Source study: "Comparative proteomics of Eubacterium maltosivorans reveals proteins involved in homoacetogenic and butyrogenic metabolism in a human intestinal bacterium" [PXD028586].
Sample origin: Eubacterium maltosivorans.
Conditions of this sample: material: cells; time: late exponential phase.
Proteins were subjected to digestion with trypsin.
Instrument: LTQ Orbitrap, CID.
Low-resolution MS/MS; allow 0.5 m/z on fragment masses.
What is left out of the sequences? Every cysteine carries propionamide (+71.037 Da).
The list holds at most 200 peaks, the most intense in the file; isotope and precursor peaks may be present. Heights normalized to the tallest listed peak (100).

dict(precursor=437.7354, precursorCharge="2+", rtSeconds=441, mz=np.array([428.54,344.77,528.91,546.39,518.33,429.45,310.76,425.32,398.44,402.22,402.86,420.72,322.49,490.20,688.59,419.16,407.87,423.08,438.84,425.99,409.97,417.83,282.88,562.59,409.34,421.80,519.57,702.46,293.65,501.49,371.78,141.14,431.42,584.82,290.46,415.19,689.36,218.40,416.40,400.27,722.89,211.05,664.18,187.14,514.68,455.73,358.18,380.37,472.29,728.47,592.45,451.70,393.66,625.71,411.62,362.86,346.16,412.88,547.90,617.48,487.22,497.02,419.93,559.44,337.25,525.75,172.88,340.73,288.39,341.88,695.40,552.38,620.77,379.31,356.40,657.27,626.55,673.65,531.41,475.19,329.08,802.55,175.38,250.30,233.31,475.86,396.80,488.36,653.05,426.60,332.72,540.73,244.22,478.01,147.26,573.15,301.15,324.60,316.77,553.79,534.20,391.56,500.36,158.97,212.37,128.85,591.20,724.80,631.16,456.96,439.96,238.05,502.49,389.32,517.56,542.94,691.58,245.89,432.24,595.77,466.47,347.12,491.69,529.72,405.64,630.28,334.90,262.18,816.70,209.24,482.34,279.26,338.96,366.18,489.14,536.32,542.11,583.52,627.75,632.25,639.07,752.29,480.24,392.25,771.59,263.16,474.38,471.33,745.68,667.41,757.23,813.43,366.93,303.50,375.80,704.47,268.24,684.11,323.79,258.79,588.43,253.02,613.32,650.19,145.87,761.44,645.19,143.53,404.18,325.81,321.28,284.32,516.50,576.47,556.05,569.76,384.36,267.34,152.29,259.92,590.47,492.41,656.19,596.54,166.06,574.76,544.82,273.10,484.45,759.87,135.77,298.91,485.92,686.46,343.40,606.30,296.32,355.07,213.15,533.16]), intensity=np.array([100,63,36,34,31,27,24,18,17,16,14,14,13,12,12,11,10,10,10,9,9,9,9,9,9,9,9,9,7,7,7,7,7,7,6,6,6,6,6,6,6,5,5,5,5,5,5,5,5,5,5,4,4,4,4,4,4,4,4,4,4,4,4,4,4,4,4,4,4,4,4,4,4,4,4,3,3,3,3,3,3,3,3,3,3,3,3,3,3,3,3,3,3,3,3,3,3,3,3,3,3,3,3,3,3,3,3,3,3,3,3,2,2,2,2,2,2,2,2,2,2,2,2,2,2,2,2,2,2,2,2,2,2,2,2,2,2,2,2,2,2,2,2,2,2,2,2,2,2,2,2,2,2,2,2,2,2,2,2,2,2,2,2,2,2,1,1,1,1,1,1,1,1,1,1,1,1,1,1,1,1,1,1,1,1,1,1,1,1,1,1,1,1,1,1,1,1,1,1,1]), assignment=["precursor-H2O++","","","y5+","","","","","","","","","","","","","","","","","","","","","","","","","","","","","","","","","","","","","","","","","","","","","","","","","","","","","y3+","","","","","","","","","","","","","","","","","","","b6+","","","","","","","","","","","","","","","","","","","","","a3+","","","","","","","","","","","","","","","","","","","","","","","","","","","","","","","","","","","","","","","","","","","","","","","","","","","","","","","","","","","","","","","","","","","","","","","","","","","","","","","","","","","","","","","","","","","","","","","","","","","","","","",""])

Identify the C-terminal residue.
K = lysine.

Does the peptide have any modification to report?
Negative.

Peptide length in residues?
It contains 8 residues.

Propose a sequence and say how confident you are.
QEAEAKAK
ID confidence: good, 85%

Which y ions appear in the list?
y3 and y5.

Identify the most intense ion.
m/z 428.54 represents precursor-H2O++, namely the whole peptide after loss of water.